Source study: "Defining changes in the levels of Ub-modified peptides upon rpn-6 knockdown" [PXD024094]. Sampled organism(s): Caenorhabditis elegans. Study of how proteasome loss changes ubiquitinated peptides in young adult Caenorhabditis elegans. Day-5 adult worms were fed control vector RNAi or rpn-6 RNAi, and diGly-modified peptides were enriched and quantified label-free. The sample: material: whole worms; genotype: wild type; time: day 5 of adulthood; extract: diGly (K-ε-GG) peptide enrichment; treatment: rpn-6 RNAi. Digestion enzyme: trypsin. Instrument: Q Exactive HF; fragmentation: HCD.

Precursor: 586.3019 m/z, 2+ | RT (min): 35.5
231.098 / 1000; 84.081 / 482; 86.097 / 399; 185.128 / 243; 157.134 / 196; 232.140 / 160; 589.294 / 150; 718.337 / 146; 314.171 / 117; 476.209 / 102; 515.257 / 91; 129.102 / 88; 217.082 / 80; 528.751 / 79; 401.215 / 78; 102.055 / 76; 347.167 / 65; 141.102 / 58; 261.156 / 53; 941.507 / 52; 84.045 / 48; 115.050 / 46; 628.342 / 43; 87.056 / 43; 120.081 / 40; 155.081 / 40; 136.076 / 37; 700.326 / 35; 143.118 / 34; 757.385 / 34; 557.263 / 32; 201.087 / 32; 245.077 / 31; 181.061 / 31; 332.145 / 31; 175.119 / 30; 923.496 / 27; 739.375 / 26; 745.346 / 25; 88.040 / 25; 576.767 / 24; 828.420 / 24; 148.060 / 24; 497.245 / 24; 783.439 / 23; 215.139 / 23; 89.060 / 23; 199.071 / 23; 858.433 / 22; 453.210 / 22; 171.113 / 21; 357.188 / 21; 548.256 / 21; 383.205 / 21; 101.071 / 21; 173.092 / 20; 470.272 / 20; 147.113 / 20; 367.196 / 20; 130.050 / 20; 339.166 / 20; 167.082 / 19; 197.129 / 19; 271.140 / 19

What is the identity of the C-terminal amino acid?
That is aspartate (D).

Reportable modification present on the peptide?
Yes, the peptide has a diglycine remnant of ubiquitin on K6.

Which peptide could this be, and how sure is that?
LAELNK[GG]GTPD (confident)

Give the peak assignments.
immonium E-H2O	84.05
immonium L/I	86.10
immonium N	87.06
immonium D	88.04
immonium E	102.06
a2	157.13
internal AE-CO	173.09
b2	185.13
internal AE	201.09
y2	231.10
b3	314.17
y3	332.15
internal NK[GG]	357.19
internal K[GG]GT-H2O	383.21
internal K[GG]GT	401.22
internal LNK[GG]	470.27
internal NK[GG]GT	515.26
y6	745.35
b6	783.44
y7	858.43
b8-H2O	923.50
b8	941.51

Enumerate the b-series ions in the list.
b2, b3, b6 and b8.

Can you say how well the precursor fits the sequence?
Referenced to the computed m/z of 586.3013, the error is +1.0 ppm.

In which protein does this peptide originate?
Na(+)/H(+) exchange regulatory cofactor-like protein nrfl-1 (nrfl-1, G5EDM4), residues 143 to 152.